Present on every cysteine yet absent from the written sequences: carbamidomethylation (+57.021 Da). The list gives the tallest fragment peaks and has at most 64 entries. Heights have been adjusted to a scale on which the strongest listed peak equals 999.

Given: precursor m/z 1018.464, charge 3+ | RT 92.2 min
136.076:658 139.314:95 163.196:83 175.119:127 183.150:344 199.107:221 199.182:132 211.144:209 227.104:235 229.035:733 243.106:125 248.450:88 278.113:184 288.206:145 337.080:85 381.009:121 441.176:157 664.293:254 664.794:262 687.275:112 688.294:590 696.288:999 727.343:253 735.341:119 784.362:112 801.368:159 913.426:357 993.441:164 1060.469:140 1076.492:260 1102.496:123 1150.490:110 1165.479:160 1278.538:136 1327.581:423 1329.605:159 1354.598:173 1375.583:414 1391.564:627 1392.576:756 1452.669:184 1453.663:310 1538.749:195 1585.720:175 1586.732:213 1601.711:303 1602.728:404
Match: LLNQEEGEYYNVPIPEGDEEGNM[Oxidation]ELR (prob. 0.90)
Modified residues: oxidation on M23 | Elemental formula: C130H197N33O50S | Monoisotopic mass: 3052.3608 Da | Protein match: Protein kinase C alpha type (PRKCA, P17252) | Protein's organism: Homo sapiens | Order taken from the database: L1-E8, Y10-V12, P13-I14, P15-E16, G17-D18, G21-E24
Labelled peaks:
136.076,Imm-Y
175.119,y(1)
199.182,a(2)
288.206,y(2)
441.176,internal YYN
664.293,y(12)-CH4SO^2+
664.794,y(12)-CH4SO^2+ isotope
687.275,y(12)-H2O^2+
696.288,y(12)^2+
735.341,y(6)
801.368,y(14)^2+
913.426,b(8)
993.441,y(8)
1076.492,b(9)
1165.479,y(10)
1327.581,y(12)-CH4SO
1391.564,y(12)
1392.576,y(12) isotope
1452.669,b(12)
1453.663,b(12) isotope
1601.711,y(14)
1602.728,y(14) isotope

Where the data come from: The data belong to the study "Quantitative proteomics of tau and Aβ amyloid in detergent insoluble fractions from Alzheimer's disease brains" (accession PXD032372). Organism: Homo sapiens. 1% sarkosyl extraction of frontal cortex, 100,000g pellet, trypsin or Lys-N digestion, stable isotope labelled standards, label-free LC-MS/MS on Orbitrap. Conditions of this sample: material: frontal cortex; clinical group: Alzheimer's disease. Proteins were proteolysed with trypsin. Acquisition: HCD on Orbitrap Eclipse.